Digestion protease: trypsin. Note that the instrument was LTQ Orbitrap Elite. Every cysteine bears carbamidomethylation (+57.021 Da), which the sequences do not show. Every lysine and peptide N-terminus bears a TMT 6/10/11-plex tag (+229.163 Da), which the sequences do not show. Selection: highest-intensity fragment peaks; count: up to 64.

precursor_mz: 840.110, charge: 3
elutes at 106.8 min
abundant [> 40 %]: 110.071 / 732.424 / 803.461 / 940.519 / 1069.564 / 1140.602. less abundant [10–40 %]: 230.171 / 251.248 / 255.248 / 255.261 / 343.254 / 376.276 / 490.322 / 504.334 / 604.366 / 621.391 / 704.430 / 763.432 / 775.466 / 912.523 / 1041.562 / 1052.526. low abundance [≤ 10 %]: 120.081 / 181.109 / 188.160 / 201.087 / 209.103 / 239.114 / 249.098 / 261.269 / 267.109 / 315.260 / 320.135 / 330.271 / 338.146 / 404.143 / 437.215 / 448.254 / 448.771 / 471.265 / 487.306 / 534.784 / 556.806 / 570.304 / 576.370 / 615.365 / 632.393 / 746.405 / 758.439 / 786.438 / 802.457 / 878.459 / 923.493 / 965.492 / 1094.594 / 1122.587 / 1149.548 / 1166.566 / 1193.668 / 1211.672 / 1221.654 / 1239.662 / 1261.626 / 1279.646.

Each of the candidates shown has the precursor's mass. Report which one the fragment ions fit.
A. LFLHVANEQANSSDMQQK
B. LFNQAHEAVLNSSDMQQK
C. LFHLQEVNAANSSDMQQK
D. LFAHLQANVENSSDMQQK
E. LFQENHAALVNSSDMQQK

B - LFNQAHEAVLNSSDMQQK. b and y ions with a match: 10 for A, 18 for B, 10 for C, 10 for D and 12 for E.

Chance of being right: 99%
Annotated peaks: immonium H (110.071), immonium F (120.081), internal AH-CO (181.109), internal EA (201.087), internal AH (209.103), tag ion (230.171), internal HE-CO (239.114), internal HE-H2O (249.098), internal HE (267.109), a_1 (315.260), internal AHE-H2O (320.135), internal AHE (338.146), b_1 (343.254), y_1 (376.276), internal NSSD (404.143), internal HEAV (437.215), y_2-NH3 (487.306), b_2 (490.322), y_2 (504.334), a_3 (576.370), b_3 (604.366), y_3-NH3 (615.365), y_3 (632.393), a_4 (704.430), b_4 (732.424), y_4-NH3 (746.405), y_4 (763.432), a_5 (775.466), b_5-NH3 (786.438), b_5 (803.461), y_5 (878.459), a_6 (912.523), b_6-NH3 (923.493), b_6 (940.519), y_6 (965.492), a_7 (1041.562), y_7 (1052.526), b_7 (1069.564), b_8-H2O (1122.587), b_8 (1140.602), y_8-NH3 (1149.548), y_8 (1166.566), a_9 (1211.672), b_9-H2O (1221.654), b_9 (1239.662), y_9 (1279.646)